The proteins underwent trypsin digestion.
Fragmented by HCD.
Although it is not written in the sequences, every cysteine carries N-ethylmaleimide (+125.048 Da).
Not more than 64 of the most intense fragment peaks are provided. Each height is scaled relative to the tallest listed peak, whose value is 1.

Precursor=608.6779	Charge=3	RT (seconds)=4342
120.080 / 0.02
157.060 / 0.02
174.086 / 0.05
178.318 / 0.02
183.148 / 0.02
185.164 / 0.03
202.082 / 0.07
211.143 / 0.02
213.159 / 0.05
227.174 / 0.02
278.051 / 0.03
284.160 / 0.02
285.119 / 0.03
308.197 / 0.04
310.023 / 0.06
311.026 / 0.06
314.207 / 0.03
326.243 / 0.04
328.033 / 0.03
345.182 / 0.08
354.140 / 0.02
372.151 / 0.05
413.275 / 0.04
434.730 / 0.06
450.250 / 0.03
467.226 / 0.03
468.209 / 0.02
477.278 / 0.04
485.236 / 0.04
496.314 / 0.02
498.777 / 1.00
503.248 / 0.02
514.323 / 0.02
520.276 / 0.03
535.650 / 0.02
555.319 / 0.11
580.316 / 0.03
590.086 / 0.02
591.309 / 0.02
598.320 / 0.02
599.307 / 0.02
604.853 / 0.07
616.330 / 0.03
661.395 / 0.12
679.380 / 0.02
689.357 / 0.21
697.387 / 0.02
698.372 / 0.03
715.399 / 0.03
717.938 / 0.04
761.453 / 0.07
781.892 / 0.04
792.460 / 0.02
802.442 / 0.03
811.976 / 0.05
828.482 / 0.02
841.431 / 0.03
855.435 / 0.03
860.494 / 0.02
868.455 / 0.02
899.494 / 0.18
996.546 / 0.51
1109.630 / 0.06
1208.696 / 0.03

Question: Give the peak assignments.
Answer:
y4	477.278
y6 +PD	689.357
y6 2+	345.182
y7 +L	802.442
y8 +P	899.494
y8 2+	450.250
y9 +P	996.546
y9 2+	498.777
y10 +L	1109.630
y10 2+	555.319
y11 +V	1208.696
y11 2+	604.853
y12 2+ +I	661.395
y13 2+ +L	717.938
y14 2+ +S	761.453
y15 2+ +T	811.976
b2 +NS	202.082
b5 +TSL	503.248
b6 +I	616.330
b7 +V	715.399
b8 +L	828.482
b3-H2O	285.119
b4-H2O	372.151
b5-H2O	485.236
b6-H2O	598.320
b6-NH3	599.307
b7-H2O	697.387
b7-NH3	698.372
a2	174.086
internal LP-CO	183.148
internal IV-CO	185.164
internal LP	211.143
internal IV	213.159
internal LI	227.174
internal LPP	308.197
internal SLI	314.207
internal LIV	326.243
internal SLIV	413.275
internal PPLPD	520.276

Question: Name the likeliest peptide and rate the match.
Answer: NSTSLIVLPPLPDSSRK
Assignment confidence: firm

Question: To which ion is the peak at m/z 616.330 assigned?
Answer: At m/z 616.330: b6, corresponding to the first 6 residues (NSTSLI), charge 1+.

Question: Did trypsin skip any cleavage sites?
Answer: Count: 1. Location: after R16.